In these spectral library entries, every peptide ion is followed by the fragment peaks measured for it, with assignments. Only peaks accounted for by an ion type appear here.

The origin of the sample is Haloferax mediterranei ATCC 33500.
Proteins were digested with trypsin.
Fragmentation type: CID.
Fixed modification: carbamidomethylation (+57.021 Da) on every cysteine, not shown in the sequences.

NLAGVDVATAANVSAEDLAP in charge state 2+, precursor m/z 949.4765
86.096 94 immonium L/I
87.055 15 a1
116.069 38 y1
187.107 100 y2
200.140 16 a2
299.174 85 b3
316.111 15 AED internal
403.145 33 SAED internal
438.233 15 b5-NH3
455.254 20 b5
570.288 18 b6
723.358 25 b8-NH3
740.393 45 b8
841.445 35 b9
912.474 21 b10
983.512 23 b11
1196.624 22 b13
1197.621 32 b13 isotope
Estimated probability: 99%

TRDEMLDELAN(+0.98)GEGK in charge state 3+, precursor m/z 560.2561
86.096 96 immonium L/I
102.053 18 immonium E
104.052 55 immonium M
147.111 32 y1
204.133 17 y2
390.193 24 y4
505.223 51 y5
543.736 28 b9-NH3(2+)
576.264 100 y6
578.762 16 b10-H2O(2+)
689.342 32 y7
746.345 20 b6
861.372 19 b7
990.412 41 b8
Estimated probability: 99%

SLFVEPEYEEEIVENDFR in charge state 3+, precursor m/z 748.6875
72.079 100 immonium V
84.044 22 immonium E-H2O
86.096 54 immonium L/I
120.080 19 immonium F
136.076 10 immonium Y
173.128 33 a2
201.123 66 b2
322.184 14 y2
348.192 22 b3
447.266 11 b4
551.254 19 y4
576.300 7 b5
673.346 7 b6
680.296 27 y5
779.370 26 y6
802.393 7 b7
1021.490 7 y8
Estimated probability: 99%